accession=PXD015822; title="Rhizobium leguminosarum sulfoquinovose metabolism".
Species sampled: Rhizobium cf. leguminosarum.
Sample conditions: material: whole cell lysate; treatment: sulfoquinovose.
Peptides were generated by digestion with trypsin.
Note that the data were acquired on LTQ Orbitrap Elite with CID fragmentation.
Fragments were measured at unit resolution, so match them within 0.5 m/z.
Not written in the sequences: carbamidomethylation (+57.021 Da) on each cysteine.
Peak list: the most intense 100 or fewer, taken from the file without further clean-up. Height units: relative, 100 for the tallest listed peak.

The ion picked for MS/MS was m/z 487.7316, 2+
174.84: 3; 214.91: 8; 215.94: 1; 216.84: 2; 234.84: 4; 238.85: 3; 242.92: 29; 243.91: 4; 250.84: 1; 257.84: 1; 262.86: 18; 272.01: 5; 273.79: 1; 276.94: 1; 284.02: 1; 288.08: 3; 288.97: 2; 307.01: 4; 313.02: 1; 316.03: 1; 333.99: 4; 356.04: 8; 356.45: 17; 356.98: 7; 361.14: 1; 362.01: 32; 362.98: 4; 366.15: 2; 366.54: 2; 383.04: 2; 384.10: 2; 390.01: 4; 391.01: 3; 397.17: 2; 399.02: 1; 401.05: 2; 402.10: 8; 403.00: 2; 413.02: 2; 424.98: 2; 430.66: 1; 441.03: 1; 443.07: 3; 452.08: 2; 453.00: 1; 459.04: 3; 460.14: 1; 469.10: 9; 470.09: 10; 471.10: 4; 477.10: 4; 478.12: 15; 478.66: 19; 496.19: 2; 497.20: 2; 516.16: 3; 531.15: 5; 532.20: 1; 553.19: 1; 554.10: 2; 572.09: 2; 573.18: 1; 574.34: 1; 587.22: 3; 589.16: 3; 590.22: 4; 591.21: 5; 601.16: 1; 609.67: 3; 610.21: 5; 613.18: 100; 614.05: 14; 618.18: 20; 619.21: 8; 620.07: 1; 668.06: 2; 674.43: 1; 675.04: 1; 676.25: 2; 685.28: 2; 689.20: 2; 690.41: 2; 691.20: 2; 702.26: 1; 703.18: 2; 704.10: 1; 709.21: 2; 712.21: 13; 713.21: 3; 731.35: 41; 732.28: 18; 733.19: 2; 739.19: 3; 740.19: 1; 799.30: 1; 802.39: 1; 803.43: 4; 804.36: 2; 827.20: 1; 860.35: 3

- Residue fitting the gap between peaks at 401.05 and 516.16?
  The residue mass of aspartate (D) is 115.03, which matches the gap of 115.11.

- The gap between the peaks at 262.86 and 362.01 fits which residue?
  Gap of 99.15 observed, consistent with residue mass 99.07 for valine (V).

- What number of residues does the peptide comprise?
  Number of residues: 8.

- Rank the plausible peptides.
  {"FDVPDEPR": 0.99}

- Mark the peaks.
  y5 = 613.18, b3 = 362.01, precursor-H2O++ = 478.66, b2 = 262.86, y6++ = 356.45, y5 M+1 = 614.05, y6 = 712.21, y2 = 272.01, a3 = 333.99, y5++ = 307.01, b3 M+1 = 362.98, y6 M+1 = 713.21, y4 = 516.16, b4 = 459.04, b6 = 703.18, y3 = 401.05, y3-NH3 = 384.10, b6 M+1 = 704.10, b4 M+1 = 460.14

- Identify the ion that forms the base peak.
  It is y5 at m/z 613.18: the last 5 residues (PDEPR), charge 1+.

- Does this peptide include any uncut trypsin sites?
  No missed cleavages.